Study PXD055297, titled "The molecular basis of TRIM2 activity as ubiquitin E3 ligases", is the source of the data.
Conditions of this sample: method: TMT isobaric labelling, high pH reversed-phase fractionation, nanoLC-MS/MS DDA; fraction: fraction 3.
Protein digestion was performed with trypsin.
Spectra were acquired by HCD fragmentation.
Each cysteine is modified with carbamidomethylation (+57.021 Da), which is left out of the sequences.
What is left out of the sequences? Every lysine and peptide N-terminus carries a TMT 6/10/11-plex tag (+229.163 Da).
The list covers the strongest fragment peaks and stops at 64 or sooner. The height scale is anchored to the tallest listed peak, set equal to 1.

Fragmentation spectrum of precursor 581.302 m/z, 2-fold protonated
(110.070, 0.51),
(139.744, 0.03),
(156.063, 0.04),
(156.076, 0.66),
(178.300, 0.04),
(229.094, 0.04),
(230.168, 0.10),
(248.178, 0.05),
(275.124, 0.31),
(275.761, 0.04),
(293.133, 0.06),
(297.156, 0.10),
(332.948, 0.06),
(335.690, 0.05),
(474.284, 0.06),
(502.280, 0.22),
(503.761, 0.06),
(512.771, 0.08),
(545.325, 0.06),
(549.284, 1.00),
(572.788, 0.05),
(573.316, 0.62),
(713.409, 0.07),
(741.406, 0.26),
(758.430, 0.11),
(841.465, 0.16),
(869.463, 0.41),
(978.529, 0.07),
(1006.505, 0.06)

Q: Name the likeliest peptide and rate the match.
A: NSAAPAQHH
Probability: 99%
Competing matches: none close

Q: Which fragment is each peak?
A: Imm-H = 110.070; y1 = 156.076; whole tag = 230.168; y2-H2O = 275.124; y2 = 293.133; internal PAQ = 297.156; a3 = 474.284; b3 = 502.280; b8++ = 503.761; a4 = 545.325; precursor-NH3++ = 572.788; b4 = 573.316; a6 = 713.409; b6 = 741.406; a7 = 841.465; b7 = 869.463

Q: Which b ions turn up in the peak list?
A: b3, b4, b6, b7 and b8.

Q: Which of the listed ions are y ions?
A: y1 and y2.

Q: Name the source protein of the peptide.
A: Zinc finger protein 652 (Znf652, Q5DU09, Mus musculus), residues 600 to 608; number of other genes with the same peptide: 1.

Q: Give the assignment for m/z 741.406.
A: Assignment for m/z 741.406: b6, i.e. the first 6 residues (NSAAPA), charge 1+.